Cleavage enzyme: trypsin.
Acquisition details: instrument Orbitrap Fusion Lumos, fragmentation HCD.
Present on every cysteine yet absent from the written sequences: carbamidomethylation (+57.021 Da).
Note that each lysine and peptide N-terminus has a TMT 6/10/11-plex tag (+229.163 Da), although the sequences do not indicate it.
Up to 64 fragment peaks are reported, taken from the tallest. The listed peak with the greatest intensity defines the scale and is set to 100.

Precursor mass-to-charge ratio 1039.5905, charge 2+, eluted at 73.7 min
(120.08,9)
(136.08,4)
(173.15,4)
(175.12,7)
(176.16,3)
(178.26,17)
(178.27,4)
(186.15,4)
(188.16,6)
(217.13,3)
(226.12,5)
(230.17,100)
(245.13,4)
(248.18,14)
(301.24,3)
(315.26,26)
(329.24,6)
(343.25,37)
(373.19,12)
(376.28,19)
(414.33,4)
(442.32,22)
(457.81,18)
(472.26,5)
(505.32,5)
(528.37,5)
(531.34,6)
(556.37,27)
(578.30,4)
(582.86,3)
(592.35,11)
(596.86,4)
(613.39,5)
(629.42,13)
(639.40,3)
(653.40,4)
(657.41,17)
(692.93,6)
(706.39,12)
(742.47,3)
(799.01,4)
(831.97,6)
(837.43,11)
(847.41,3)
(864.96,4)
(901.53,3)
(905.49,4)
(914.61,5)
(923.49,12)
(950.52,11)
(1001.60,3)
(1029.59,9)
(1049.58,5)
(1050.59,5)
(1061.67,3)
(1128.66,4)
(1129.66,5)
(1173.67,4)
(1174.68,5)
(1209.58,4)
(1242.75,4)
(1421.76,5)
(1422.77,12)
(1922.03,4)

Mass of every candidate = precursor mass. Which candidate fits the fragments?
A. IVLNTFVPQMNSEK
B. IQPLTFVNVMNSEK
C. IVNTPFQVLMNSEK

The answer is C, IVNTPFQVLMNSEK.

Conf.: very high
Fragment matches:
m/z 120.08: imm. F
m/z 217.13: int. PF-CO
m/z 230.17: whole tag
m/z 245.13: int. PF
m/z 315.26: a1
m/z 343.25: b1
m/z 373.19: int. PFQ
m/z 376.28: y1
m/z 414.33: a2
m/z 442.32: b2
m/z 472.26: int. PFQV
m/z 505.32: y2
m/z 528.37: a3
m/z 556.37: b3
m/z 592.35: y3
m/z 629.42: a4
m/z 639.40: b4-H2O
m/z 657.41: b4
m/z 706.39: y4
m/z 837.43: y5
m/z 901.53: b6
m/z 950.52: y6
m/z 1001.60: a7
m/z 1029.59: b7
m/z 1049.58: y7
m/z 1050.59: y7 13C
m/z 1128.66: b8
m/z 1129.66: b8 13C
m/z 1421.76: y10